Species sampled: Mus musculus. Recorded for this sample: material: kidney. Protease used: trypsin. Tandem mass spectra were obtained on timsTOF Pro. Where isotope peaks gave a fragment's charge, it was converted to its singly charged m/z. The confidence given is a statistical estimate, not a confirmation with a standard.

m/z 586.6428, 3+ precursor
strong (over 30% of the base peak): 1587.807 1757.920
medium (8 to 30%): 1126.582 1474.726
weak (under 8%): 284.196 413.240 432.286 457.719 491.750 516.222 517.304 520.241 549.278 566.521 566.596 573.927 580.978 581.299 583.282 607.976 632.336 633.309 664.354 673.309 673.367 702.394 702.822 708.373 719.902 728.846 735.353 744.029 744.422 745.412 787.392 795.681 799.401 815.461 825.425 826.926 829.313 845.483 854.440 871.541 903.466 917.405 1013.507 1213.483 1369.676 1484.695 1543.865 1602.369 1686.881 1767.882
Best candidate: AVLENYHSVLDQK[hydroxyisobutyryl]R, probability 90%
Elemental formula: C77H124N22O25
Calculated mass: 1756.9108 Da
Precursor error: -2.4 ppm
Matched intensity: 78%
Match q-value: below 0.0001
Neutral mass: 1756.907 Da
Interpreted peaks:
284.196: b3
413.240: b4
457.719: b8^2
517.304: y3
520.241: internal LENY
580.978: precursor-NH3^3
632.336: y4
664.354: y10-H2O^2
673.309: b6-NH3
745.412: y5
1013.507: b9
1126.582: b10
1369.676: b12
1474.726: y11
1587.807: y12
1686.881: y13
1757.920: precursor